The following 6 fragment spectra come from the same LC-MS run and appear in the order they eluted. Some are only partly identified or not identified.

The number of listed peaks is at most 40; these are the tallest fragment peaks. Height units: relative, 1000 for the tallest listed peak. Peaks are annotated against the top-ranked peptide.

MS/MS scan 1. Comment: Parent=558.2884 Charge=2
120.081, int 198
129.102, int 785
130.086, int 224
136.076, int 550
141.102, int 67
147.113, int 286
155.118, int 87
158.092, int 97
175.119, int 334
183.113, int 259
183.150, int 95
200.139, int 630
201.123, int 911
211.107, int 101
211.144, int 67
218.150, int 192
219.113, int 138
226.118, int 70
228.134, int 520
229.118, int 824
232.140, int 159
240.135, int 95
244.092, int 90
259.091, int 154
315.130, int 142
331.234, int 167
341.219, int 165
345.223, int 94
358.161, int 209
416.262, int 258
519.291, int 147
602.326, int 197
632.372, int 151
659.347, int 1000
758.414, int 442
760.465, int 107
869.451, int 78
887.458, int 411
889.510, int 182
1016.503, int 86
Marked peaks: nothing assigned
Likeliest peptide: none found

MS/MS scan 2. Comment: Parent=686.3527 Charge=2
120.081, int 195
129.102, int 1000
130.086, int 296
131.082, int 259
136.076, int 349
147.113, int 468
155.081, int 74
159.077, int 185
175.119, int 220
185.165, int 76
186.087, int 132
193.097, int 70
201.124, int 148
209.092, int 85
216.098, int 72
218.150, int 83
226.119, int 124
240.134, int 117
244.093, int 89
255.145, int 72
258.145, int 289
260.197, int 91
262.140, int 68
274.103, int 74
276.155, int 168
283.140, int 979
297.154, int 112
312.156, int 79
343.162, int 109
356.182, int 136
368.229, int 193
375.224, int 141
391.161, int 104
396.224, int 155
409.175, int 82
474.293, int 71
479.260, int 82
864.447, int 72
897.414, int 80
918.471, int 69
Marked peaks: [(147.113, "y(1)"), (276.155, "y(2)"), (375.224, "y(3)"), (474.293, "y(4)"), (864.447, "y(7)"), (897.414, "b(7)"), (129.102, "y(1)-H2O"), (130.086, "y(1)-NH3"), (258.145, "y(2)-H2O"), (226.119, "b(2)-NH3"), (343.162, "int(NEV)"), (391.161, "int(FNE)"), (120.081, "imm F"), (136.076, "imm Y")]
Likeliest peptide: KNTYFNEVVEK with an M+1 precursor (firm)
Elemental formula: C62H95N15O20
Calculated mass: 1369.6878 Da
Source protein: Oligopeptide/dipeptide ABC transporter, permease protein (TDE_1274, Q73N81)

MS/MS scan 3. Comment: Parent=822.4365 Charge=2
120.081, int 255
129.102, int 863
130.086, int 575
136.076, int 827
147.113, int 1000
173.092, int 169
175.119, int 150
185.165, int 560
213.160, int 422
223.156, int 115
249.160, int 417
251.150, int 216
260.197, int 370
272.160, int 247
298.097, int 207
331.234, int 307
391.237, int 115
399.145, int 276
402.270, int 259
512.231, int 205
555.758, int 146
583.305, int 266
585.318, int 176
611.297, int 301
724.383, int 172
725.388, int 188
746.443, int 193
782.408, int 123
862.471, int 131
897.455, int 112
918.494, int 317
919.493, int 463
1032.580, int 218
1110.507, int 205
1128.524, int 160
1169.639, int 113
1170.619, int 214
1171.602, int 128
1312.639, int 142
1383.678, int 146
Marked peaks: nothing assigned
Likeliest peptide: unknown

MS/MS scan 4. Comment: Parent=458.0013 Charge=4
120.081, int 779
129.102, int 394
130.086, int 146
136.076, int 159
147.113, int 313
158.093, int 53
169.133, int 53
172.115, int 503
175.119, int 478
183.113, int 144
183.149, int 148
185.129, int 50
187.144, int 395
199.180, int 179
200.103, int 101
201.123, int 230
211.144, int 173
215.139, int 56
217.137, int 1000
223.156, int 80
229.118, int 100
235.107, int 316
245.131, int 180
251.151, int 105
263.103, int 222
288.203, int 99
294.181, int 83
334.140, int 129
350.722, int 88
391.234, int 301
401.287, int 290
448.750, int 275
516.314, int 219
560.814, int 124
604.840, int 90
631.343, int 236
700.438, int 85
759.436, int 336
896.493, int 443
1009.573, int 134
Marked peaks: [(175.119, "y(1)"), (288.203, "y(2)"), (401.287, "y(3)"), (516.314, "y(4)"), (631.343, "y(5)"), (759.436, "y(6)"), (896.493, "y(7)"), (448.750, "y(7)++"), (1009.573, "y(8)"), (604.840, "y(10)++"), (245.131, "b(2)"), (158.093, "y(1)-NH3"), (560.814, "y(9)-NH3++"), (217.137, "a(2)"), (200.103, "int(AQ)"), (201.123, "int(LD-CO)"), (223.156, "int(IH-CO)"), (229.118, "int(LD)"), (235.107, "int(DF-CO)"), (251.151, "int(IH)"), (263.103, "int(DF)"), (334.140, "int(DFA)"), (120.081, "imm F")]
Likeliest peptide: MILDFAQIHKDDILR with an M+1 precursor (firm)
Elemental formula: C82H134N22O23S
Calculated mass: 1826.9713 Da
Source protein: Phosphoenolpyruvate synthase (TDE_0349, Q73QU4)

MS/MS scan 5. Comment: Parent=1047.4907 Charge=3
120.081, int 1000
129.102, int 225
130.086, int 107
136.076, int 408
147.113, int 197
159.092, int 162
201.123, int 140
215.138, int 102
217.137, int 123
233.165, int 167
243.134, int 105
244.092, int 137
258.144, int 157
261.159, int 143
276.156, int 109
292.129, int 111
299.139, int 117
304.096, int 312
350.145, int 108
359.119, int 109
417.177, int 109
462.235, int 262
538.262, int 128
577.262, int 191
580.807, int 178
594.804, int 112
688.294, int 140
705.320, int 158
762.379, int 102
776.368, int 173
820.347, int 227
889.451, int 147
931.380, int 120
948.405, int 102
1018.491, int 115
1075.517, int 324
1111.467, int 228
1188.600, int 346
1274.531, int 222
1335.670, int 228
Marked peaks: [(147.113, "y(1)"), (276.156, "y(2)"), (462.235, "y(3)"), (577.262, "y(4)"), (705.320, "y(5)"), (820.347, "y(6)"), (948.405, "y(7)"), (1111.467, "y(8)"), (1274.531, "y(9)"), (776.368, "b(7)"), (889.451, "b(8)"), (1018.491, "b(9)"), (1075.517, "b(10)"), (538.262, "b(10)++"), (1188.600, "b(11)"), (594.804, "b(11)++"), (1335.670, "b(12)"), (129.102, "y(1)-H2O"), (130.086, "y(1)-NH3"), (258.144, "y(2)-H2O"), (688.294, "y(5)-NH3"), (931.380, "y(7)-NH3"), (215.138, "int(IE-CO)"), (233.165, "int(LF-CO)"), (243.134, "int(IE)"), (244.092, "int(QD)"), (261.159, "int(LF)"), (292.129, "int(YQ)"), (304.096, "int(MGD)"), (350.145, "int(PHD)"), (359.119, "int(DQD)"), (417.177, "int(IMGD)"), (120.081, "imm F"), (136.076, "imm Y"), (159.092, "imm W")]
Likeliest peptide: LAQNPHDIEGLFIMGDIYYQDQDWEK with an M+2 precursor (firm)
Elemental formula: C142H204N34O45S
Calculated mass: 3137.4441 Da
Source protein: TPR domain protein (TDE_2672, Q73JA3)

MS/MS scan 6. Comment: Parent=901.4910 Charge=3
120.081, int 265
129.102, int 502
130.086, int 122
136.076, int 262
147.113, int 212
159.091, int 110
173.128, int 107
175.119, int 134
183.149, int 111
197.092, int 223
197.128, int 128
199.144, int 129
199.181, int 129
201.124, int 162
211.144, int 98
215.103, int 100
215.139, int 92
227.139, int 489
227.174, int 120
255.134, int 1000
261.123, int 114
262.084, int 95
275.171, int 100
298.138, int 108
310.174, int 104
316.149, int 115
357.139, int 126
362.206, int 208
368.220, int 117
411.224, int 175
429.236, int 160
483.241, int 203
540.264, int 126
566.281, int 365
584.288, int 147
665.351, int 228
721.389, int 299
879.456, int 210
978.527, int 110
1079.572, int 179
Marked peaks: [(147.113, "y(1)"), (275.171, "y(3)"), (362.206, "y(4)"), (721.389, "y(7)"), (879.456, "y(9)"), (978.527, "y(10)"), (1079.572, "y(11)"), (255.134, "b(2)"), (368.220, "b(3)"), (483.241, "b(4)"), (584.288, "b(5)"), (129.102, "y(1)-H2O"), (130.086, "y(1)-NH3"), (201.124, "y(2)-NH3"), (566.281, "b(5)-H2O"), (665.351, "b(6)-H2O"), (227.139, "a(2)"), (199.181, "int(LL-CO)"), (227.174, "int(LL)"), (261.123, "int(PY)"), (298.138, "int(DTV-H2O)"), (316.149, "int(DTV)"), (429.236, "int(IDTV)"), (136.076, "imm Y")]
Likeliest peptide: [+26.0157]-IDIDTVLLISDGDKVTVGTPYVSGAK (tentative)

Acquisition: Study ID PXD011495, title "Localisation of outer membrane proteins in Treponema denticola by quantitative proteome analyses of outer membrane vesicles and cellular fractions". organism=Treponema denticola ATCC 35405. Conditions of this sample: strain: ATCC 35405. The sample was digested using trypsin. Run on Q Exactive.